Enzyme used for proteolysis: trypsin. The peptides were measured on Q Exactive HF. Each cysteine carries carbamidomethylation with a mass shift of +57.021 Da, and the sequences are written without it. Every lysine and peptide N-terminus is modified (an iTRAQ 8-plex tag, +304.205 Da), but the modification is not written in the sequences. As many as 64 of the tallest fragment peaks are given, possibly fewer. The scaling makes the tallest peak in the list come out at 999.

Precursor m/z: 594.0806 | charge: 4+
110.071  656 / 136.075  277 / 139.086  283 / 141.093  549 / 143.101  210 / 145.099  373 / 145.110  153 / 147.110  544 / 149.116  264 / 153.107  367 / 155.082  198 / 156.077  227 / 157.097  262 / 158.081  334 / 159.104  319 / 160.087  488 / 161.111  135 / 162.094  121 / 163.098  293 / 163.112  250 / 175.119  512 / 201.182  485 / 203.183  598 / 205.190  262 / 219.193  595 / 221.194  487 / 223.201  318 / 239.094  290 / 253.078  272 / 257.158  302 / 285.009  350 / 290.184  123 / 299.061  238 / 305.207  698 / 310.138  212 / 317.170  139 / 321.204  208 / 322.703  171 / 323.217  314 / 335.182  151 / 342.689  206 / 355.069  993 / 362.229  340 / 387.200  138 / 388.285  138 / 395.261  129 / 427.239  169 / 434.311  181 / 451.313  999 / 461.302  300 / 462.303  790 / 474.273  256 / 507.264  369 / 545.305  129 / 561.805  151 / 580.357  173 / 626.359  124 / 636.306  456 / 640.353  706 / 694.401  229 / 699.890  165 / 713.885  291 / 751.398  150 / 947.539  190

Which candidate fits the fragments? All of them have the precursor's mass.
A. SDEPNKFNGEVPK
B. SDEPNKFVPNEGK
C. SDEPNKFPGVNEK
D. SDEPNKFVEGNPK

The answer is C. Tally of matched b and y ions: 7 for A, 7 for B, 9 for C and 7 for D.

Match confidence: 0.99
Annotated peaks:
451.313	y1
640.353	b6(2+)
636.306	b3
507.264	b2
713.885	b7(2+)
474.273	y6(2+)
694.401	y3
947.539	y6
580.357	y2